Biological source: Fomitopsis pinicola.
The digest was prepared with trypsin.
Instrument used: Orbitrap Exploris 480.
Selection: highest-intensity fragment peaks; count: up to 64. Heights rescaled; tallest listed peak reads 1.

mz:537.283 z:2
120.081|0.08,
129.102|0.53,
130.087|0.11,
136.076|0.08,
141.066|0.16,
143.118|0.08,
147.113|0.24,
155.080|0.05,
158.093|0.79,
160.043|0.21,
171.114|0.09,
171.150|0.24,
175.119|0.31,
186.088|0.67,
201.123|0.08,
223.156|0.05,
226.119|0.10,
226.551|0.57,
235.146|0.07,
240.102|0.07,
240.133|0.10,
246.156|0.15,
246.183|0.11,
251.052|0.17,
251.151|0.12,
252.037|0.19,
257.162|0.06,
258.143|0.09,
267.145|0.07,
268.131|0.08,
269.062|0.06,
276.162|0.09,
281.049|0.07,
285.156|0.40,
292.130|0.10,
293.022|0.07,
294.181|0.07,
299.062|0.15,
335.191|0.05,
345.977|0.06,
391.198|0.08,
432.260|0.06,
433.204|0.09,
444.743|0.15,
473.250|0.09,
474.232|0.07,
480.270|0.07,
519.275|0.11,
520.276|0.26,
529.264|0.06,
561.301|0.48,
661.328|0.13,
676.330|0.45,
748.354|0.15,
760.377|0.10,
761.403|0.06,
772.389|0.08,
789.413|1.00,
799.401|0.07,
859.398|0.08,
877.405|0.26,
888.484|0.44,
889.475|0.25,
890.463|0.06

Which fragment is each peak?
- y(1) +K, 147.113
- y(3) +RE, 432.260
- y(4) +E, 561.301
- y(5) +D, 676.330
- y(6) +L, 789.413
- y(7) +V, 888.484
- y(7)++, 444.743
- y(8)++ +A, 480.270
- b(2) +NA, 186.088
- b(3) +V, 285.156
- y(1)-H2O, 129.102
- y(1)-NH3, 130.087
- y(2)-H2O, 258.143
- y(6)-NH3, 772.389
- b(3)-H2O, 267.145
- b(3)-NH3, 268.131
- b(7)-NH3++, 391.198
- a(2), 158.093
- a(3), 257.162
- int(AV-CO), 143.118
- int(AV), 171.114

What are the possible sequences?
NAVLDEREK
Confidence in the match: 0.99

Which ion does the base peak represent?
The ion observed at m/z 789.413 is y(6). It represents the last 6 residues (LDEREK), charge 1+.